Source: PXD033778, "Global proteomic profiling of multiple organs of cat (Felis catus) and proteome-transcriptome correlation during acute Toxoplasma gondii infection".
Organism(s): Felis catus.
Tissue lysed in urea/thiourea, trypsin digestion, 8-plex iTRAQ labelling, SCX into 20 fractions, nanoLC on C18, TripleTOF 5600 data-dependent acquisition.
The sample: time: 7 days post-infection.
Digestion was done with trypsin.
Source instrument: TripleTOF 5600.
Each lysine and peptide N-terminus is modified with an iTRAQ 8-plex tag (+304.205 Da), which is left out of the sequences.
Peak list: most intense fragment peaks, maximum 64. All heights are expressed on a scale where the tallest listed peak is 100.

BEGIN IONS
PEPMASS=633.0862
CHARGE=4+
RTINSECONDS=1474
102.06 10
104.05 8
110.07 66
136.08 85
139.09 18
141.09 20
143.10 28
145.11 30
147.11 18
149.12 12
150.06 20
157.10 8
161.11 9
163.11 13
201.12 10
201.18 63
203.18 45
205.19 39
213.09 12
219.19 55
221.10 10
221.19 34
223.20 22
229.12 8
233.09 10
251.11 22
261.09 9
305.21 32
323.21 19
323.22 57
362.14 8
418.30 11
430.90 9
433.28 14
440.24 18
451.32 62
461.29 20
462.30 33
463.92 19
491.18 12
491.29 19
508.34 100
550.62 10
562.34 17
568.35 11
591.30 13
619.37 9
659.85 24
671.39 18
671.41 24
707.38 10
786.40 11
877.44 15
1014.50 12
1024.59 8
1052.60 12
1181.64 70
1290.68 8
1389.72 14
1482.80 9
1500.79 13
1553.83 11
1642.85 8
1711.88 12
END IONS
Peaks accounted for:
451.32  y1 +K
508.34  y2 +G
671.41  y3 +Y
491.29  b1 +W
462.30  b2++ +K
568.35  b4++ +PD
707.38  b6++ +YD
1500.79  b7 +S
786.40  b8++ +A
1642.85  b9 +A
1482.80  b7-H2O
1553.83  b8-H2O
1711.88  b10-H2O
491.18  internal-PDYD
102.06  E immonium
136.08  Y immonium
Best match: WKPDYDSAASEYGK
Match confidence: 0.99
Molecular formula: C94[13C]21H173N26[15N]3O34; Calculated monoisotopic mass: 2528.3315 Da; Precursor error: -6.3 ppm; Share of listed intensity explained: 30%; Backbone bonds with an ion: 10 of 13; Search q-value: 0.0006; From protein: Gamma-soluble NSF attachment protein (NAPG, A0ABI7W8V1)